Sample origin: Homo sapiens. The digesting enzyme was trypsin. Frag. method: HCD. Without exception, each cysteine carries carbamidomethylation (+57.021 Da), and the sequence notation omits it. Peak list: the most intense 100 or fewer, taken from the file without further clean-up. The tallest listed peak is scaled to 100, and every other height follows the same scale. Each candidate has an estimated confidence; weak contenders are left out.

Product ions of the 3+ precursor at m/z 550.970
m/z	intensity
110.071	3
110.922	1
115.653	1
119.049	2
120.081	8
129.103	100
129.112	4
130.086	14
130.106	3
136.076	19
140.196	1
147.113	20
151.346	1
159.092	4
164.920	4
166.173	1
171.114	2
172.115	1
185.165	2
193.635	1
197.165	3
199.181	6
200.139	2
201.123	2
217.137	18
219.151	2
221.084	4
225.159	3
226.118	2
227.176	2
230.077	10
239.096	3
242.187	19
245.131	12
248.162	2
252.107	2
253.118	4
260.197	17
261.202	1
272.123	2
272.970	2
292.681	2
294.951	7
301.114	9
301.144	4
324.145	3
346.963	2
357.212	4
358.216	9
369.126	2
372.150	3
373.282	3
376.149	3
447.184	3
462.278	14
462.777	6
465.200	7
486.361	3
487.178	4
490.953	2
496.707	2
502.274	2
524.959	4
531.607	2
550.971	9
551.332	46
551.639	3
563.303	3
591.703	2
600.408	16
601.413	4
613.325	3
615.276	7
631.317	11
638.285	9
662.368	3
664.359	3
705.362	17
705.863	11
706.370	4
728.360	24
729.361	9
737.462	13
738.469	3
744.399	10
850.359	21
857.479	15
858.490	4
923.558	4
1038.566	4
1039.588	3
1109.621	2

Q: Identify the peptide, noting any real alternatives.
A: IKDNAADWHNLILK (99%)

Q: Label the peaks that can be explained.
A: 110.07 imm(H), 129.10 y1-H2O, 130.09 y1-NH3, 130.11 y1-H2O iso1, 147.11 y1, 159.09 imm(W), 225.16 b2-NH3, 242.19 b2, 260.20 y2, 261.20 y2 iso1, 301.11 internal DNA, 357.21 b3, 372.15 internal DNAA, 373.28 y3, 462.28 y7++, 462.78 y7++ iso1, 486.36 y4, 550.97 precursor+++, 600.41 y5, 601.41 y5 iso1, 613.33 b6, 705.36 y12++, 705.86 y12++ iso1, 706.37 y12++ iso2, 728.36 b7, 729.36 b7 iso1, 737.46 y6, 738.47 y6 iso1, 744.40 b13-NH3++, 923.56 y7, 1038.57 y8, 1109.62 y9

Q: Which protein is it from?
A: Cyclin-dependent kinase 2-interacting protein (CINP, Q9BW66), residues 23 to 36.

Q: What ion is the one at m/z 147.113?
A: The ion observed at m/z 147.113 is y1. It represents the last residue (K), charge 1+.